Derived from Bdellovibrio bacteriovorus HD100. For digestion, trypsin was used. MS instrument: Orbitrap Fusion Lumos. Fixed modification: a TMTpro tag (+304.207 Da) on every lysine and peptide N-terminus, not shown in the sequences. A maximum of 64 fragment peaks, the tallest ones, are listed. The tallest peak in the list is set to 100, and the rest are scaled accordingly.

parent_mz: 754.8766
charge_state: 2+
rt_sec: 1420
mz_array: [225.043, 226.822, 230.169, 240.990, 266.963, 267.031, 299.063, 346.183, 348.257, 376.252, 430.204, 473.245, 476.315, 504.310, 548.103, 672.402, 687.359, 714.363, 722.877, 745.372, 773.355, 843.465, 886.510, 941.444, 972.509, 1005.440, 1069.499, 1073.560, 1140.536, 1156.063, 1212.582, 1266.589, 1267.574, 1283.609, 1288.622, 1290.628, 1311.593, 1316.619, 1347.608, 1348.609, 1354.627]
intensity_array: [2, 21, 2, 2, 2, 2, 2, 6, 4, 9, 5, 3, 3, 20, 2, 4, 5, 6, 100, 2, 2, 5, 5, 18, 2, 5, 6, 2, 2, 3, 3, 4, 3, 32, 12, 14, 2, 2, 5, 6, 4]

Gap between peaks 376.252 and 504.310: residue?
The spacing of 128.058 matches glutamine (Q), whose residue mass is 128.059.

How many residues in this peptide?
The peptide is 11 residues long.

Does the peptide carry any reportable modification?
The answer is yes: oxidation on M9.

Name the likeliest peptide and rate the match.
1) AQPAGNETM(ox)NR (confident, 99%)

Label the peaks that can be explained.
348.257: a1, 376.252: b1, 473.245: y4-CH4SO, 476.315: a2, 504.310: b2, 672.402: b4, 722.877: precursor-CH4SO^2+, 773.355: y7-CH4SO, 843.465: b6, 941.444: y9-CH4SO, 972.509: b7, 1005.440: y9, 1069.499: y10-CH4SO, 1073.560: b8, 1316.619: b10-H2O